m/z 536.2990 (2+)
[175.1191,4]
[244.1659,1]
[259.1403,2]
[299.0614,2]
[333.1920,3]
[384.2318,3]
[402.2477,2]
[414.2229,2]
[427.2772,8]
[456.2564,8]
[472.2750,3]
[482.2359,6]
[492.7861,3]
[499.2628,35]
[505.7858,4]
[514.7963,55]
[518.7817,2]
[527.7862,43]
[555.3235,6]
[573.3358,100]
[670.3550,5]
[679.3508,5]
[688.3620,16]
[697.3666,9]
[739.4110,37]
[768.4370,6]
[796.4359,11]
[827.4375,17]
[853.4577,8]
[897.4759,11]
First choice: [Carbamyl]-ALRDPTVTR, 0.85
Modifications: carbamylation on the N-terminus
Calculated mass: 1070.5833 Da
Backbone bonds with an ion: 5 of 8
Protein match: Laminin subunit alpha-5 (LAMA5, O15230)
Position in protein: 277-285
Organism: Homo sapiens
Peak assignments:
- 175.1191: y1
- 573.3358: y5
- 688.3620: y6
- 384.2318: b3
- 499.2628: b4
- 697.3666: b6
- 796.4359: b7
- 897.4759: b8
- 259.1403: y2-NH3
- 555.3235: y5-H2O
- 670.3550: y6-H2O
- 827.4375: y7-NH3
- 414.2229: y7-NH3++
- 482.2359: b4-NH3
- 679.3508: b6-H2O
- 768.4370: a7
- 527.7862: precursor-NH3++

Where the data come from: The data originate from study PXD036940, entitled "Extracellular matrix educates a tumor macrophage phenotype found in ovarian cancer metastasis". The origin of the sample is Homo sapiens. The sample was digested using trypsin. Spectrometer: Q Exactive.